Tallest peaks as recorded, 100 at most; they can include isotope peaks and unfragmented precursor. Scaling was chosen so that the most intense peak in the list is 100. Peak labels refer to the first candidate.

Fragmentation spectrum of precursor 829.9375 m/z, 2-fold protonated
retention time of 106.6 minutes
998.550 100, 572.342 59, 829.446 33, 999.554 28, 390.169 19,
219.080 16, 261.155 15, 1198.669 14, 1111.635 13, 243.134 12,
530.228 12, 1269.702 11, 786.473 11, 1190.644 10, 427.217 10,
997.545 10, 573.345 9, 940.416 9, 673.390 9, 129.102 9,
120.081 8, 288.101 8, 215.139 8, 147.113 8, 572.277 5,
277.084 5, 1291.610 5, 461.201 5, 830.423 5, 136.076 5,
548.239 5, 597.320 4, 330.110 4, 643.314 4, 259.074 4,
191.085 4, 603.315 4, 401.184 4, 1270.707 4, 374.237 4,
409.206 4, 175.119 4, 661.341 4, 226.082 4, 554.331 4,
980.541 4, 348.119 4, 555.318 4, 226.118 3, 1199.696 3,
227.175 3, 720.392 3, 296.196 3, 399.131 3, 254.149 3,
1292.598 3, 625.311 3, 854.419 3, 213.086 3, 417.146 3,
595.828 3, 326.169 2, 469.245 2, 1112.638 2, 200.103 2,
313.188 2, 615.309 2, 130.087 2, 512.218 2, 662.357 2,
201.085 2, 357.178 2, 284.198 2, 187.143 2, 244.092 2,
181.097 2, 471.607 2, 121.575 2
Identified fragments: [(129.102, "y1-H2O"), (130.087, "y1-NH3"), (147.113, "y1"), (191.085, "int. M(ox)A-CO"), (213.086, "int. PD"), (215.139, "a2"), (219.080, "int. M(ox)A"), (243.134, "b2"), (259.074, "int. EM(ox)-H2O"), (261.155, "y2"), (277.084, "int. EM(ox)"), (326.169, "b3-CH4SO"), (330.110, "int. EM(ox)A-H2O"), (348.119, "int. EM(ox)A"), (374.237, "y3"), (390.169, "b3"), (427.217, "int. PDLT"), (461.201, "b4"), (530.228, "b5-H2O"), (548.239, "b5"), (554.331, "y5-H2O"), (555.318, "y5-NH3"), (572.342, "y5"), (573.345, "y5 M+1"), (597.320, "b6-CH4SO"), (643.314, "b6-H2O"), (673.390, "y6"), (786.473, "y7"), (980.541, "y9-H2O"), (998.550, "y9"), (999.554, "y9 M+1"), (1111.635, "y10"), (1112.638, "y10 M+1"), (1198.669, "y11"), (1269.702, "y12"), (1270.707, "y12 M+1")]
Peptide candidates:
1) LEM(ox)ASLPDLTPTINK (secure)
Formula: C72H123N17O25S; Calculated monoisotopic mass: 1657.8597 Da; Share of listed intensity explained: 70%; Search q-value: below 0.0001; Observed mass: 1657.860 Da; Residues the ladder does not order: L1-E2, P7-D8, P11-T12

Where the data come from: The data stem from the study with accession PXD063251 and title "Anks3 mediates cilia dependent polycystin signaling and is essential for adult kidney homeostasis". The sample under study is from Mus musculus. Recorded for this sample: strain: Pkd1 flox/flox; Pax8rtTA; TetOCre; material: primary kidney cell culture; extract: anti-Anks3 immunoprecipitate, 75 kDa gel band. Digestion enzyme: trypsin. MS/MS acquired on Q Exactive Plus.